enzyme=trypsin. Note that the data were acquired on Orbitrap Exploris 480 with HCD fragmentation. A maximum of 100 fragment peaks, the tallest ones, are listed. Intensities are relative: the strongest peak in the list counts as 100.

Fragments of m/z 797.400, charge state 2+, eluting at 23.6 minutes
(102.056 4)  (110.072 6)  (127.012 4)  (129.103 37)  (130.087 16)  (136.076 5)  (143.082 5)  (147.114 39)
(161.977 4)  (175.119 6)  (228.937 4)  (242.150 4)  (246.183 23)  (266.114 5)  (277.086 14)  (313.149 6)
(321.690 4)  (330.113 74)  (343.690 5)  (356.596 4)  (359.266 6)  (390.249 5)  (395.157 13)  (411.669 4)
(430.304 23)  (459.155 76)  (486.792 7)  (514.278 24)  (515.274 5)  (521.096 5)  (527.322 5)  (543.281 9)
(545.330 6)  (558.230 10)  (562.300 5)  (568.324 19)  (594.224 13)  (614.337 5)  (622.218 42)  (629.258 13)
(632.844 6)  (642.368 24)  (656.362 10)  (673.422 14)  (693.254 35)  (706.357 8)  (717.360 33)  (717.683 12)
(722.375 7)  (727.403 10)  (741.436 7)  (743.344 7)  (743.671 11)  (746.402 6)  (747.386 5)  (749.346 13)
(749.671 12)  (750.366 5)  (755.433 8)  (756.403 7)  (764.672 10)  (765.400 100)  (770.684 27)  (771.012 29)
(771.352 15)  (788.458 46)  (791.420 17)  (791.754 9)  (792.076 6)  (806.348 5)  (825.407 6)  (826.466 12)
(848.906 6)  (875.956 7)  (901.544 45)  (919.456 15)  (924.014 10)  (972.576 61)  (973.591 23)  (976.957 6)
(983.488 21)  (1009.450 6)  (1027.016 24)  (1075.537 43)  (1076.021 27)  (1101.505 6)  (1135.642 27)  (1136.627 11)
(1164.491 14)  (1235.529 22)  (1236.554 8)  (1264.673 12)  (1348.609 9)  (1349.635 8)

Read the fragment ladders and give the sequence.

With m/z 797.400 and charge 2+, the precursor has a neutral mass of 1592.785 Da.

y series | from C-terminus | start H2O + H+ (19.018):
y1 147.114: +128.096 = K
y2 246.183: +99.069 = V
y3 359.266: +113.083 = L/I
y4 430.304: +71.038 = A
y5 545.330: +115.026 = D
y6 673.422: +128.092 = K
y7 788.458: +115.036 = D
y8 901.544: +113.086 = L/I
y9 972.576: +71.032 = A
y10 1135.642: +163.066 = Y
y11 1264.673: +129.031 = E
Step from the final y ion to the whole peptide (MH+): 329.12 = a gap (residues unknown)

Reading the b ions from the N-terminus, with a proton (1.007) as the start:
b? 330.113: +329.106 = a gap (residues unknown)
b? 459.155: +129.042 = E
b? 622.218: +163.063 = Y
b? 693.254: +71.036 = A
b? 806.348: +113.094 = L/I
b? 1164.491: +358.143 = a gap (residues unknown)
b? 1235.529: +71.038 = A
b? 1348.609: +113.080 = L/I
Gap between the last b ion and the whole peptide (MH+, less water): 227.17 = perhaps K + V (order unknown)

From these steps alone: {329.106}EYALDKDALVK. Each L may be isoleucine.

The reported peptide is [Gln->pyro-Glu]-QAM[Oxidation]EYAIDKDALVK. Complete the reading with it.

The gap of 329.106 is [Gln->pyro-Glu]-QAM[Oxidation], calculated 329.105.
Calculated mass 1592.776 Da; observed 1592.785 Da.

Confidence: 0.99
Ions assigned: 102.056 (immonium E), 129.103 (y1-H2O+), 130.087 (y1-NH3+), 136.076 (immonium Y), 147.114 (y1+), 246.183 (y2+), 266.114 (b3-CH4SO+), 277.086 (M[Oxidation]E internal), 330.113 (b3+), 359.266 (y3+), 395.157 (b4-CH4SO+), 430.304 (y4+), 459.155 (b4+), 486.792 (y9++), 527.322 (y5-H2O+), 545.330 (y5+), 568.324 (y10++), 594.224 (a5+), 622.218 (b5+), 629.258 (b6-CH4SO+), 632.844 (y11++), 673.422 (y6+), 693.254 (b6+), 706.357 (y12++), 765.400 (precursor-CH4SO++), 788.458 (y7+), 806.348 (b7+), 901.544 (y8+), 972.576 (y9+), 1135.642 (y10+), 1164.491 (b10+), 1235.529 (b11+), 1264.673 (y11+), 1348.609 (b12+)